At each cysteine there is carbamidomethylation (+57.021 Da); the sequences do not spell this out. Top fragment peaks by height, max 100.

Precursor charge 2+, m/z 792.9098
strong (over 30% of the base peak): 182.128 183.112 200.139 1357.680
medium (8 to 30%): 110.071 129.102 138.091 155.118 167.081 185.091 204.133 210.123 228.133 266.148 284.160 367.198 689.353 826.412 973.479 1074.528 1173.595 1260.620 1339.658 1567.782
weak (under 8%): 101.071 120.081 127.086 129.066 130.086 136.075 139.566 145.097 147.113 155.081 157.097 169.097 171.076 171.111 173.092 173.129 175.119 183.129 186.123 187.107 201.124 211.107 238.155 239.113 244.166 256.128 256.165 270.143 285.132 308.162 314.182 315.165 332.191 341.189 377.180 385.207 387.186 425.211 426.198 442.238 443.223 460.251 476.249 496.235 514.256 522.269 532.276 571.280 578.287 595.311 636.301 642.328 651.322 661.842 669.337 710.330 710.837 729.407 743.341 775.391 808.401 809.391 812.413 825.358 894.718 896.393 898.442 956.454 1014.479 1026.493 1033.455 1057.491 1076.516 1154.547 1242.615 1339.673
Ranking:
1) QVPSVTFHTQQQGK [99%]
Molecular formula: C69H109N21O22
Monoisotopic mass: 1583.8056 Da
Share of listed intensity explained: 75%
Precursor neutral mass: 1583.805 Da
Residues whose order the peaks leave open: Q1-V2, T9-Q10
Peak identities: {"a1": 101.071, "immonium H": 110.071, "immonium F": 120.081, "y1-H2O": 129.102, "y1-NH3": 130.086, "y1": 147.113, "PS-CO internal": 157.097, "PS-H2O internal": 167.081, "VT-CO internal": 173.129, "VT-H2O internal": 183.112, "PS internal": 185.091, "y2-H2O": 186.123, "y2-NH3": 187.107, "a2": 200.139, "VT internal": 201.124, "y2": 204.133, "b2-H2O": 210.123, "b2-NH3": 211.107, "b2": 228.133, "HT internal": 239.113, "VPS-H2O internal": 266.148, "VPS internal": 284.160, "FH internal": 285.132, "b3-NH3": 308.162, "y3-H2O": 314.182, "y3-NH3": 315.165, "y3": 332.191, "PSVT internal": 385.207, "y4-H2O": 442.238, "y4-NH3": 443.223, "y4": 460.251, "PSVTF internal": 532.276, "y5-NH3": 571.280, "b6-NH3": 595.311, "PSVTFH internal": 669.337, "y6": 689.353, "y7-H2O": 808.401, "y7-NH3": 809.391, "y7": 826.412, "y8-NH3": 956.454, "y8": 973.479, "y9": 1074.528, "y10": 1173.595, "y11-H2O": 1242.615, "y11": 1260.620, "y12-H2O": 1339.673, "y12": 1357.680}

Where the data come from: The protease here was trypsin. The data come from Q Exactive. Processing: isotope clusters collapsed and converted to charge 1; other peaks left as measured.